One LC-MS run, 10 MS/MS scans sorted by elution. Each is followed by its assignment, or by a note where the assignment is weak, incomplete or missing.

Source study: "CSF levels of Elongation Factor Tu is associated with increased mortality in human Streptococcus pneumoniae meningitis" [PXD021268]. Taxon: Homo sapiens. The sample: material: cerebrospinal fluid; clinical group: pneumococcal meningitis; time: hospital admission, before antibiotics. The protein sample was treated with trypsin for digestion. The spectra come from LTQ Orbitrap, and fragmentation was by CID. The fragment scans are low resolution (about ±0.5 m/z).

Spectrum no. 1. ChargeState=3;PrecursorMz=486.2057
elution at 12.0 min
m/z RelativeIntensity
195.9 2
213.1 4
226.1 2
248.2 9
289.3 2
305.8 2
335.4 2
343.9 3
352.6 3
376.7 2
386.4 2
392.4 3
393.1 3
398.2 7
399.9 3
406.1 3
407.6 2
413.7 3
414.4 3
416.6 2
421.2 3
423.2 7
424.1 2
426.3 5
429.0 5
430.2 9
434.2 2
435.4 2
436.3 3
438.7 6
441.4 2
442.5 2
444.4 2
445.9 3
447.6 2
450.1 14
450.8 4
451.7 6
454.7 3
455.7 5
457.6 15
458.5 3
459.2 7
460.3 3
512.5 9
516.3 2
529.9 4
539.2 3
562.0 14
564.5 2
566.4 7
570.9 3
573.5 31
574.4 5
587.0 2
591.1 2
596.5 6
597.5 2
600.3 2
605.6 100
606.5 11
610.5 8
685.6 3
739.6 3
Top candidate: SC[+57.0215]SVM[+15.9949]HEALHNR
Est. probability: 99%
Intensity explained: 43%
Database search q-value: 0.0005
Protein: Immunoglobulin heavy constant gamma 3 (IGHG3, P01860)
Protein's organism: Homo sapiens
Peptide ends: one end was not made by the enzyme
Peak labels: y10^2 at 605.6 | y11^3 at 457.6 | y9^2 at 562.0 | y7-H2O^2 or y7-NH3^2 at 430.2 | b2 at 248.2 | y8^2 at 512.5 | y5 at 610.5 | y3 at 426.3 | y6 at 739.6 | y2 at 289.3

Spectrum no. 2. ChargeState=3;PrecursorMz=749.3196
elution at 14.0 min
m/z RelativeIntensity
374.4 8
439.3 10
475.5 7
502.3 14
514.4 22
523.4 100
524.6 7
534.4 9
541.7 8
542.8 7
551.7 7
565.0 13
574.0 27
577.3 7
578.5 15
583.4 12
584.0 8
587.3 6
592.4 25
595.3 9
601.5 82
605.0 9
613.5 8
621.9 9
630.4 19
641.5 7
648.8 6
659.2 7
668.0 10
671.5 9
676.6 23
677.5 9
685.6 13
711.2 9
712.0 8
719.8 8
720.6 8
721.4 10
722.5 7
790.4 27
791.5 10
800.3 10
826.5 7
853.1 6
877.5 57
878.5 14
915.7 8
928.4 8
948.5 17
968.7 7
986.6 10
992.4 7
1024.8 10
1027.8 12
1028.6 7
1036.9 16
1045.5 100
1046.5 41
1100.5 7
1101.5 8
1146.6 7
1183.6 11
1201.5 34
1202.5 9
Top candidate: VVSHTAGSSC[+57.0215]NTPASC[+57.0215]QQQAR
Est. probability: 99%
Intensity explained: 71%
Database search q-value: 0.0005
Protein: Peptidoglycan recognition protein 1 (PGLYRP1, O75594)
Protein's organism: Homo sapiens
Peptide ends: one end was not made by the enzyme
Peak labels: y9 at 1045.5 | y9^2 at 523.4 | b12^2 at 601.5 | y7 at 877.5 | y9 M+1 at 1046.5 | b12 at 1201.5 | y10^2 at 574.0 | y6 at 790.4 | b12-H2O^2 at 592.4 | b14-H2O^2 at 676.6 | y5 at 630.4 | y8 at 948.5 | y7 M+1 at 878.5 | y4 at 502.3 | b14^2 at 685.6 | y10-H2O^2 at 565.0 | b12-H2O at 1183.6 | b10 at 986.6 | b8-H2O at 721.4 | y6 M+1 at 791.5 | y7^2 at 439.3 | y19^2 at 1024.8 | y11-H2O^2 at 621.9 | b6 at 595.3 | y12^2 at 711.2 | b12 M+1 at 1202.5 | b15-H2O^2 at 719.8 | b11 at 1100.5 | b6-H2O at 577.3 | y10 at 1146.6

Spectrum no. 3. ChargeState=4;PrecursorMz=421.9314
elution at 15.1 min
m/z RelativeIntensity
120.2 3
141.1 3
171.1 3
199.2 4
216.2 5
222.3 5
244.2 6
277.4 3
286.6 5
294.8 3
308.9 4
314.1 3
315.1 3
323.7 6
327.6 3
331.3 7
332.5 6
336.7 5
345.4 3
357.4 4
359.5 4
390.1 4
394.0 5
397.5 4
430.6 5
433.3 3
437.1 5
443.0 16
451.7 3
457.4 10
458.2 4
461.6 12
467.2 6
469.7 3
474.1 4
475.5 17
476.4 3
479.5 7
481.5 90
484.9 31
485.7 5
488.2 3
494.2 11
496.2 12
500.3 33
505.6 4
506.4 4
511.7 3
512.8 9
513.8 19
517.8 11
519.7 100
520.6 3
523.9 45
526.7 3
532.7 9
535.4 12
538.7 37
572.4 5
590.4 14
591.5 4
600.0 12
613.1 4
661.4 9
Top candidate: [+57.0215]-ADDKETC[+57.0215]FAEEGKK
Est. probability: 50%
Other contenders: AD[+57.0215]DKETC[+57.0215]FAEEGKK 10%; something else 40%
Peak labels, taking the likeliest candidate: y13^3 at 519.7 | y12^3 at 481.5 | y8^2 at 484.9 | b13^3 or y13-H2O^3 at 513.8 | y11^3 at 443.0 | y5 at 590.4 | y4 at 461.6 | y10^2 at 600.0 | y9^2 at 535.4 | y6 at 661.4 | b8^2 at 512.8 | a2 at 216.2 | y5 M+1 at 591.5 | F immonium at 120.2

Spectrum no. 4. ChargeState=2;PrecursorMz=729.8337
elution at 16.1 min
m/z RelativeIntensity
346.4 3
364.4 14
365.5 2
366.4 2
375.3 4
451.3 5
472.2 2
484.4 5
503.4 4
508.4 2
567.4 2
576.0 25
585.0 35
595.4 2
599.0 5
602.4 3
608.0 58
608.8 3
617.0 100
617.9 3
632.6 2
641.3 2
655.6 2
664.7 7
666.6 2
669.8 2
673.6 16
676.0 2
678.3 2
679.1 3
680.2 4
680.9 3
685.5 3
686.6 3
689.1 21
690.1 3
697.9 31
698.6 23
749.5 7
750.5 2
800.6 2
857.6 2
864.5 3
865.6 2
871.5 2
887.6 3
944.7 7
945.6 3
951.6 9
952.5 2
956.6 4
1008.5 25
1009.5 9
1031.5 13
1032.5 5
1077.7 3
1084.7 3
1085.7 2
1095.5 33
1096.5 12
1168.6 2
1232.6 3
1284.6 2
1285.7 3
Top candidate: ILHSGSDM[+15.9949]VQAER
Est. probability: 99%
Intensity explained: 59%
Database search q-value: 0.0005
Protein: Complement C3 (C3, P01024)
Protein's organism: Homo sapiens
Peptide ends: one end was not made by the enzyme
Peak labels: y11^2 at 617.0 | y11-H2O^2 at 608.0 | y10 at 1095.5 | y9 at 1008.5 | y12^2 at 673.6 | b3 at 364.4 | y10 M+1 at 1096.5 | y9 M+1 at 1009.5 | y8 at 951.6 | y6 at 749.5 | b4 at 451.3 | y3 at 375.3 | b9 at 956.6 | y4 at 503.4 | b3-H2O at 346.4 | y7 at 864.5 | b10 at 1084.7 | y5 at 602.4 | y10-H2O at 1077.7 | y11 at 1232.6 | b12 at 1284.6 | b10 M+1 at 1085.7 | b6 at 595.4 | b8 at 857.6 | y7 M+1 at 865.6 | b3 M+1 at 365.5 | y8 M+1 at 952.5 | y6 M+1 at 750.5 | b5 at 508.4

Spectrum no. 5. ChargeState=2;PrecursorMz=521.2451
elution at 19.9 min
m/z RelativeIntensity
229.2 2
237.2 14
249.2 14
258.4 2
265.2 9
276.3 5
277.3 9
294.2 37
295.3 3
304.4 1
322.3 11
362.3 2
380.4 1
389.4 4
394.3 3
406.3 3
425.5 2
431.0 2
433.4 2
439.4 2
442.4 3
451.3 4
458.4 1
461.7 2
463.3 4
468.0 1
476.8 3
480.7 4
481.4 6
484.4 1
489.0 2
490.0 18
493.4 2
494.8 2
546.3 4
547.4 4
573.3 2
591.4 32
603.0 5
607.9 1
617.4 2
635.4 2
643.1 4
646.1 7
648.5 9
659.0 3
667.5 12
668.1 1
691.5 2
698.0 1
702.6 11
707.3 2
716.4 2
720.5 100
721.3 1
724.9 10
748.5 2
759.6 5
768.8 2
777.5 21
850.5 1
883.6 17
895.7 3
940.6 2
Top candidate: [+57.0215]-TYETTLEK
Est. probability: 70%
Other contenders: something else 30%
Peak labels: y6 at 720.5 | a2 at 294.2 | y5 at 591.4 | y7 at 883.6 | b2 at 322.3 | y2 at 276.3 | y3 at 389.4 | b3 at 451.3 | y7^2 at 442.4 | b5-H2O at 635.4 | y6 M+1 at 721.3

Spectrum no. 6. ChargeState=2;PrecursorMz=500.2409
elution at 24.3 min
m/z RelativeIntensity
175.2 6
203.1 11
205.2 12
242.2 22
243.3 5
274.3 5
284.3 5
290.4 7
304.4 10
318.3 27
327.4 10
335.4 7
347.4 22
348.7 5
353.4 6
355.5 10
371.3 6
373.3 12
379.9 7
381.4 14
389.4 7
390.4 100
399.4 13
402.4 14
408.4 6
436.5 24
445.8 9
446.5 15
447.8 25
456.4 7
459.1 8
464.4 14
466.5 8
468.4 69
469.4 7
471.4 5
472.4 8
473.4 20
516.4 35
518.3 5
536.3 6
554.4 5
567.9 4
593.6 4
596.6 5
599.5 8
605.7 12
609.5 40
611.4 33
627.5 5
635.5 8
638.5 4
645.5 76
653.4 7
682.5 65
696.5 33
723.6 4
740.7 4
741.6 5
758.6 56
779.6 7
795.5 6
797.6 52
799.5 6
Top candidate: SDTSYVSLK
Est. probability: 99%
Intensity explained: 25%
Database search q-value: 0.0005
Protein: C-reactive protein (CRP, P02741)
Protein's organism: Homo sapiens
Peptide ends: one end was not made by the enzyme
Peak labels: y7 at 797.6 | y5 at 609.5 | y6 at 696.5 | y2-H2O at 242.2 | y3 at 347.4 | y4 at 446.5 | y7^2 at 399.4 | b4-H2O at 373.3 | b2 at 203.1 | b3 at 304.4 | b6-H2O at 635.5 | b6 at 653.4 | y7-H2O at 779.6 | b5-H2O at 536.3 | a2 at 175.2 | b5 at 554.4

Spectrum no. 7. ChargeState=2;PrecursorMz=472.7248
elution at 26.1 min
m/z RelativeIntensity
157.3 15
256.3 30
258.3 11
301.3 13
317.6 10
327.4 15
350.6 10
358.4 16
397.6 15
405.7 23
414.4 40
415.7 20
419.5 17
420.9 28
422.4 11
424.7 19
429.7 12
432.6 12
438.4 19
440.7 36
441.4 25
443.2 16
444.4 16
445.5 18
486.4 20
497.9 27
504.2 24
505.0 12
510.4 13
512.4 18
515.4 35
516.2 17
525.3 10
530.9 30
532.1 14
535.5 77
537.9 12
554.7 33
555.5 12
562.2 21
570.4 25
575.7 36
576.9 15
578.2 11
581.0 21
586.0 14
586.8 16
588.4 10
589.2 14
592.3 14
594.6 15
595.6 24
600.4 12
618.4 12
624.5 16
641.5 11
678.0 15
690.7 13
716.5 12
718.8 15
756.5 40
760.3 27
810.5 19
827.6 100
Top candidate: AIAANEADAV
Est. probability: 99%
Intensity explained: 26%
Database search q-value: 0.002
Protein: Serotransferrin (TF, P02787)
Protein's organism: Homo sapiens
Peptide ends: one end was not made by the enzyme
Peak labels: b9 at 827.6 | b8 at 756.5 | b3 at 256.3 | b6 at 570.4 | b5 at 441.4 | y5-H2O at 486.4 | b9-NH3 at 810.5 | b7-NH3 at 624.5 | a2 at 157.3 | b4 at 327.4 | y6 at 618.4 | y6-H2O at 600.4 | b7 at 641.5

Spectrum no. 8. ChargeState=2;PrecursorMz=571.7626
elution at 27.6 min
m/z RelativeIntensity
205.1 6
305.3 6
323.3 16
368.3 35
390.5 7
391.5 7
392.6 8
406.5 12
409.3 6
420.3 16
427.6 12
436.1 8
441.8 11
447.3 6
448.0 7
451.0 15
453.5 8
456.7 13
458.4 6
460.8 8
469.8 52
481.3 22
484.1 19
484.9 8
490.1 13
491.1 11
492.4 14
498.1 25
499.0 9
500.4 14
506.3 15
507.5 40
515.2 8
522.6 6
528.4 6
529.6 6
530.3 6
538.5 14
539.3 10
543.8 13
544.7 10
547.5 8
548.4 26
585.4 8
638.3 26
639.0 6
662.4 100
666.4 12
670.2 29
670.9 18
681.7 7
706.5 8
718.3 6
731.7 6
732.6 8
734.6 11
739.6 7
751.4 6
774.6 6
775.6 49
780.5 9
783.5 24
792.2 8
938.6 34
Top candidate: GFYLNGADSAK
Est. probability: 99%
Intensity explained: 38%
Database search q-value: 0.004
Protein: Beta-2-glycoprotein 1 (APOH, P02749)
Protein's organism: Homo sapiens
Peptide ends: one end was not made by the enzyme
Peak labels: y7 at 662.4 | y9^2 at 469.8 | y8 at 775.6 | b3 at 368.3 | y9 at 938.6 | y6 at 548.4 | b4 at 481.3 | y4 at 420.3 | b7-NH3 at 706.5 | y3 at 305.3 | b2 at 205.1 | y6-H2O at 530.3

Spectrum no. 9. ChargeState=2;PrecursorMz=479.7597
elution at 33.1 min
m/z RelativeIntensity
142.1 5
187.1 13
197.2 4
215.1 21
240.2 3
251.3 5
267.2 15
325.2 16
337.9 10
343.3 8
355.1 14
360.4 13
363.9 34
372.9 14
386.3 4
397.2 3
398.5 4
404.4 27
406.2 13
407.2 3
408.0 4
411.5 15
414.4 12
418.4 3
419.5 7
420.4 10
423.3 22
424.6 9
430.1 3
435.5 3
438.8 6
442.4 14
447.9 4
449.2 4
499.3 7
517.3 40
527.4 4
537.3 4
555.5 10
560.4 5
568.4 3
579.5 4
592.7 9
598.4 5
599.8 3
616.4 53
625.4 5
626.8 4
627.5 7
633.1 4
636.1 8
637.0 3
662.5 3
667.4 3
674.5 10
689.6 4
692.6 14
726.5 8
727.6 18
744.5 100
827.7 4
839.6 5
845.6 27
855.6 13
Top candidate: ITQVLHFT
Est. probability: 99%
Intensity explained: 68%
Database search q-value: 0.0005
Peptide ends: one end was not made by the enzyme
Peak labels: y6 at 744.5 | y5 at 616.4 | y4 at 517.3 | y6-H2O^2 at 363.9 | y7 at 845.6 | y3 at 404.4 | y7^2 at 423.3 | b2 at 215.1 | b3-H2O at 325.2 | y2 at 267.2 | y6^2 at 372.9 | b4 at 442.4 | b6 at 692.6 | a2 at 187.1 | y7-H2O^2 or a4 at 414.4 | b7^2 at 420.4 | b6-H2O at 674.5 | b5 at 555.5 | b3 at 343.3 | y6-H2O at 726.5 | y4-H2O at 499.3 | b7 at 839.6 | y5-H2O at 598.4 | y3-H2O at 386.3 | b2-H2O at 197.2 | a5 at 527.4

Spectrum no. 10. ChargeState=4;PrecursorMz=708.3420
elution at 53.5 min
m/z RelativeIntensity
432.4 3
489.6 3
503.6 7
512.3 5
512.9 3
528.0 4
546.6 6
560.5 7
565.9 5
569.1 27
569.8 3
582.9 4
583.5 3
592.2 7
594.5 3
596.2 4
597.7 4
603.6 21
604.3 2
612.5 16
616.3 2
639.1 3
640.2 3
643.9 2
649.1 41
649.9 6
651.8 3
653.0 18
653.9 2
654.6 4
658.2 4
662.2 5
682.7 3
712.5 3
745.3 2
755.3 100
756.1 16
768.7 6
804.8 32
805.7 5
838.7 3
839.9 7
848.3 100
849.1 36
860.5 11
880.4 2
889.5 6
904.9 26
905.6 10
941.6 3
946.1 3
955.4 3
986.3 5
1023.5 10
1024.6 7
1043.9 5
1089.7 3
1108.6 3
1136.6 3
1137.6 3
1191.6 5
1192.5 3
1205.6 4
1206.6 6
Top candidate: unidentified